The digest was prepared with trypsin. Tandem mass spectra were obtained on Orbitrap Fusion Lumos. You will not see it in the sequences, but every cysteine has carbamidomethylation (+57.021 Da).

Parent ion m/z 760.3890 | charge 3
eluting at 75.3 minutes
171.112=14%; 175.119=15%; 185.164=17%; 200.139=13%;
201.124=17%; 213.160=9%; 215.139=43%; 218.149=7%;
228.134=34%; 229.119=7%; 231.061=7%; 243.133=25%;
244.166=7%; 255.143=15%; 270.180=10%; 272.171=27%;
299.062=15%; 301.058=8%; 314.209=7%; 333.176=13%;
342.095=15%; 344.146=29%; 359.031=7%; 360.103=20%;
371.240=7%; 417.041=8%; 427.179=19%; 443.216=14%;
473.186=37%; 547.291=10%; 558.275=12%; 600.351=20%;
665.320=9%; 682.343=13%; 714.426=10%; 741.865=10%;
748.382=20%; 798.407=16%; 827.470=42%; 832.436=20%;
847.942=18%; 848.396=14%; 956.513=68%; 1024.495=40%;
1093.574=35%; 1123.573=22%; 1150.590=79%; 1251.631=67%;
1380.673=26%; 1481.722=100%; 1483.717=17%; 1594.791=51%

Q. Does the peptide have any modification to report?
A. Nope.

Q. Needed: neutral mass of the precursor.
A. 2278.145 Da = 3 × (m/z − 1.00728).

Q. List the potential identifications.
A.
1) IEDDIVITETGHENLTQVPR - 0.99

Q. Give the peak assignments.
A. y1 (175.119), y2 (272.171), y3 (371.240), y5 (600.351), y7 (827.470), y8 (956.513), y9 (1093.574), y9 2+ (547.291), y10 (1150.590), y11 (1251.631), y12 (1380.673), y13 (1481.722), y14 (1594.791), b2 (243.133), b4 (473.186), y2-NH3 (255.143), y12-NH3 2+ (682.343), a2 (215.139), internal-IV-CO (185.164), internal-NL-CO (200.139), internal-DI-CO (201.124), internal-IV (213.160), internal-NL (228.134), internal-DI (229.119), internal-DD (231.061), internal-VIT (314.209), internal-EDD-H2O (342.095), internal-DDI (344.146), internal-EDD (360.103)

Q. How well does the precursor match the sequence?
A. The theoretical value, m/z 760.3886, yields a relative error of +0.5 ppm.

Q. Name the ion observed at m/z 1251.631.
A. The peak at m/z 1251.631 is assigned to y11, which represents the last 11 residues (TGHENLTQVPR), charge 1+.